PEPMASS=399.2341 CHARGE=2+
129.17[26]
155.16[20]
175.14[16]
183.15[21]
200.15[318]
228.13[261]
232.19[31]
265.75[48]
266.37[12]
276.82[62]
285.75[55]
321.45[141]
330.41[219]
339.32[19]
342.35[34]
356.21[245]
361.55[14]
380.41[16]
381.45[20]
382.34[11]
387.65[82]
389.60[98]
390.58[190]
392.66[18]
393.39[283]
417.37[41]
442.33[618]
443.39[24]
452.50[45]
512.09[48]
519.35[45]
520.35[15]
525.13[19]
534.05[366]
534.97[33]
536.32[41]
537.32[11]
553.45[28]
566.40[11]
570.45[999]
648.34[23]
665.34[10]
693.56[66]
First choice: NIQPLGR
Confidence: very strong, 98%
Also possible: none
Calculated monoisotopic mass: 796.4555 Da
Precursor error: -2.4 ppm
Cleavages seen: 5 of 6
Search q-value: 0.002
Organism: Bacteroides thetaiotaomicron
Observed mass: 796.454 Da
Ions assigned:
570.45 y5+
442.33 y4+
200.15 a2+
228.13 b2+
356.21 b3+
390.58 parent-H2O++
285.75 y5++
342.35 y6++
232.19 y2+
553.45 y5-NH3+
443.39 y4+ iso1
175.14 y1+
566.40 b5+

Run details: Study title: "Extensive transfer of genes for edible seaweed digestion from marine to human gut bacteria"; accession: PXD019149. Species of origin: Bacteroides thetaiotaomicron. Sample details: strain: 3731. Proteins were digested with trypsin. Peptides were fragmented with CID and the spectra were recorded on LTQ Orbitrap Classic. Low-resolution MS/MS; allow 0.5 m/z on fragment masses.